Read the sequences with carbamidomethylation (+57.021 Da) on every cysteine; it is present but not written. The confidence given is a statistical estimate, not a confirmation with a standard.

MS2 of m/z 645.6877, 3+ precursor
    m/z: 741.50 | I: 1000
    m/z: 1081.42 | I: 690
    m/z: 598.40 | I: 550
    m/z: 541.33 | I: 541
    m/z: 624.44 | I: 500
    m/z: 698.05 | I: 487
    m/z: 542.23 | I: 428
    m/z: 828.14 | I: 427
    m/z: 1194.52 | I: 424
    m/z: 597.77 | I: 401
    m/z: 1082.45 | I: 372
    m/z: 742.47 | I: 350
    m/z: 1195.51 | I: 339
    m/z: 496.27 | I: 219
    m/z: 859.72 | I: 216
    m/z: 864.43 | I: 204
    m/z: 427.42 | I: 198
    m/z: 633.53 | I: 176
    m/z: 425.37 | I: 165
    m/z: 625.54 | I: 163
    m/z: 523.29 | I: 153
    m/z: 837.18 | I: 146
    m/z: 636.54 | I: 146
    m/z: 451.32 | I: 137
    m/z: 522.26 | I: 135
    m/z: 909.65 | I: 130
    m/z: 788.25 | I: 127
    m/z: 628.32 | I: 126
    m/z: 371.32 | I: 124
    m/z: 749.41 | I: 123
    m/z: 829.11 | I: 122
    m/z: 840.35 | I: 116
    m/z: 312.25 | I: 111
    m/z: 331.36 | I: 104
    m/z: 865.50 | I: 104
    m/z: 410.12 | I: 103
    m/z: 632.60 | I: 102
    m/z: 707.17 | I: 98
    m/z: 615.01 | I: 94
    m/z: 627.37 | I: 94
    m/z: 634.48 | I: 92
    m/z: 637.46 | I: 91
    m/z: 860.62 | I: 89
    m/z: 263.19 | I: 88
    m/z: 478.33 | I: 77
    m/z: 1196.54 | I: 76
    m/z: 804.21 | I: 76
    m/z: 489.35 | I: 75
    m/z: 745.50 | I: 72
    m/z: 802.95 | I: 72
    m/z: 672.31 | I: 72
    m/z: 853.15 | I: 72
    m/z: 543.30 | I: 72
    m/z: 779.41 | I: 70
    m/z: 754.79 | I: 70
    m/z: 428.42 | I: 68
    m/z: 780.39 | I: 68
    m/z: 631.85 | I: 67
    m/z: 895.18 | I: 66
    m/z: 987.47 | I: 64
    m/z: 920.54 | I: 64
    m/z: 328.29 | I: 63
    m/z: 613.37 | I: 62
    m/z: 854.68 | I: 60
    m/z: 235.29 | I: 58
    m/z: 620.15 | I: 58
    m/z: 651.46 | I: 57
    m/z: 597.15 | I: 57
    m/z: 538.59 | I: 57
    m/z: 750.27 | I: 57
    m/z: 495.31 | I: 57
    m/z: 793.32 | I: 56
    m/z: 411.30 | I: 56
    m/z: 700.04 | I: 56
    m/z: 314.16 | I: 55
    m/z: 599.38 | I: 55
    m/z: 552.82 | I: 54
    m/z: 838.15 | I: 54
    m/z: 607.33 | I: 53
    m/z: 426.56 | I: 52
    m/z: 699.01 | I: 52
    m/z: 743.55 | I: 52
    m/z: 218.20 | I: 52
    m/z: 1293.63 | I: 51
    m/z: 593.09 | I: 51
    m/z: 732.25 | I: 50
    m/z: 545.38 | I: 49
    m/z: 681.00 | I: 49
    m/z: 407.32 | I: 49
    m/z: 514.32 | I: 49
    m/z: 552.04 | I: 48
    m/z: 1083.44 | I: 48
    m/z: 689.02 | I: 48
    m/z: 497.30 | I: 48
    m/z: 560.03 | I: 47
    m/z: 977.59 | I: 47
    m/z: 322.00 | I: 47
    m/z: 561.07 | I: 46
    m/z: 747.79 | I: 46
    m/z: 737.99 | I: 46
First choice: VYFIQEEGDLVTPLIAK 0.99
Formula: C91H143N19O27
Calculated monoisotopic mass: 1934.0401 Da
Share of listed intensity explained: 44%
Bond coverage: 10 of 16
Identified fragments: 218.20 [y_2], 263.19 [b_2], 314.16 [y_3-NH3], 371.32 [y_7++], 410.12 [b_3], 495.31 [a_4], 523.29 [b_4], 541.33 [y_5], 597.77 [b_10++], 651.46 [b_5], 698.05 [b_12++], 707.17 [y_13++], 741.50 [y_7], 742.47 [y_7 isotope], 802.95 [b_14++], 837.18 [y_15++], 854.68 [y_8], 859.72 [b_15++], 909.65 [y_16-H2O++], 1081.42 [b_9], 1082.45 [b_9 isotope], 1194.52 [b_10], 1195.51 [b_10 isotope], 1293.63 [b_11]

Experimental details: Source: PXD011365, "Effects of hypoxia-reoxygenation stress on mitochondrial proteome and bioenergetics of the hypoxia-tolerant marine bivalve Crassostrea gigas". Taxon: Magallana gigas. Sample conditions: material: gill mitochondria; extract: phosphoprotein-enriched mitochondrial proteins. For digestion, trypsin was used. The fragment scans are low resolution (about ±0.5 m/z).